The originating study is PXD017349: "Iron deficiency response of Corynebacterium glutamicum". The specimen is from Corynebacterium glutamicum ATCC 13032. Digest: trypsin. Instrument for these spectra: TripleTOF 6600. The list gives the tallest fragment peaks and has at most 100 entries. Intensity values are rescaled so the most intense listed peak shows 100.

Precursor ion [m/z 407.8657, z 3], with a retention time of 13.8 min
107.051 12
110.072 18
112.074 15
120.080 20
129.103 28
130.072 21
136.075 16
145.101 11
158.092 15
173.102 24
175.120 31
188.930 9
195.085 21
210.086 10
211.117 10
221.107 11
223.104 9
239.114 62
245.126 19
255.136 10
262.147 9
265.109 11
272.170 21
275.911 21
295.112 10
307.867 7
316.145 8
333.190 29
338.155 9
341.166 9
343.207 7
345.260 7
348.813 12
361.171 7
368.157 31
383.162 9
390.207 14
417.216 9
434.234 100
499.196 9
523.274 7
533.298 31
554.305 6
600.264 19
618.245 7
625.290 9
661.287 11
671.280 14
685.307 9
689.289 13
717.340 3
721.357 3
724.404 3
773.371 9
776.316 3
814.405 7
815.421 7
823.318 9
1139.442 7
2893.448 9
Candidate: THEYSAVTASR
Est. probability: 0.99
Runners-up: nothing close
Modifications: none
Formula: C51H80N16O19
Calculated mass: 1220.5786 Da
Error: -2.7 ppm
Backbone bonds with an ion: 8 of 10
Protein match: Nicotinate phosphoribosyltransferase (Cgl2517, Q8NMP9)
Taxon: Corynebacterium glutamicum
Order taken from the database: T1-H2, Y4-S5
Explained peaks: 175.12 [y1] | 262.15 [y2] | 333.19 [y3] | 434.23 [y4] | 533.30 [y5] | 239.11 [b2] | 368.16 [b3] | 618.25 [b5] | 689.29 [b6] | 158.09 [y1-NH3] | 245.13 [y2-NH3] | 417.22 [y4-NH3] | 221.11 [b2-H2O] | 671.28 [b6-H2O] | 211.12 [a2] | 110.07 [immonium H] | 136.08 [immonium Y]